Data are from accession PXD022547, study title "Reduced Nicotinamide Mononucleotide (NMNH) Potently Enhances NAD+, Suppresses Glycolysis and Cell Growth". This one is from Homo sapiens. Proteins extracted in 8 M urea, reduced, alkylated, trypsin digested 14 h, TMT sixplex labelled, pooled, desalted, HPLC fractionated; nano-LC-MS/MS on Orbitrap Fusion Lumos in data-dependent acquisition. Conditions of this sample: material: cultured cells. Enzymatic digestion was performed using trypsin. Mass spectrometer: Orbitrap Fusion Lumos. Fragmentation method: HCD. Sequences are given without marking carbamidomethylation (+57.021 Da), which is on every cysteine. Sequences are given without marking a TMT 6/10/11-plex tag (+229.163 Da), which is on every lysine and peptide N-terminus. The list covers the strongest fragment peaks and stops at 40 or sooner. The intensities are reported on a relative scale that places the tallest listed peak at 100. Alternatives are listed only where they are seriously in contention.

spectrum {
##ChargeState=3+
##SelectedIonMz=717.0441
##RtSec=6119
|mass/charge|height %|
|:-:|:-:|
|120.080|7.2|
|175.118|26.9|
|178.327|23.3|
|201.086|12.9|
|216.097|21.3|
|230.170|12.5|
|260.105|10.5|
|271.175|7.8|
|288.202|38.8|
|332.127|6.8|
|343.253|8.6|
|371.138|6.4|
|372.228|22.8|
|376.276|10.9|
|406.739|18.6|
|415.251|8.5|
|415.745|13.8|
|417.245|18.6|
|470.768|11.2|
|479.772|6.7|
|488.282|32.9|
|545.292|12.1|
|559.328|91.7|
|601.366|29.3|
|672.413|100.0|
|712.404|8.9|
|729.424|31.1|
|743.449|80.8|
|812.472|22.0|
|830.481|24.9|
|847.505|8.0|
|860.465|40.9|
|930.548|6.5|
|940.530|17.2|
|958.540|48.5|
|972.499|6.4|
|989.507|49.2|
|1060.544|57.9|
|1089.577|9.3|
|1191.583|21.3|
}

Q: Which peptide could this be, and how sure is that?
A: LTDLASQMAEMQLAELR, 99%

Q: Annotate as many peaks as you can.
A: 175.12 y1 +R, 288.20 y2 +L, 417.25 y3 +E, 488.28 y4 +A, 601.37 y5 +L, 729.42 y6 +Q, 860.47 y7 +M, 989.51 y8 +E, 1060.54 y9 +A, 1191.58 y10 +M, 343.25 b1 +L, 559.33 b3 +TD, 672.41 b4 +L, 743.45 b5 +A, 830.48 b6 +S, 958.54 b7 +Q, 1089.58 b8 +M, 271.18 y2-NH3, 712.40 y6-NH3, 812.47 b6-H2O, 940.53 b7-H2O, 930.55 a7, 201.09 internal AE, 216.10 internal SQ, 260.11 internal QM, 332.13 internal MAE, 230.17 tag ion

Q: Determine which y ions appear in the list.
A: y1, y2, y3, y4, y5, y6, y7, y8, y9 and y10.

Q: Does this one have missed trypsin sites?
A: No, none.

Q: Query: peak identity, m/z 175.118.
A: m/z 175.118 is labelled y1, which refers to the last residue (R), charge 1+.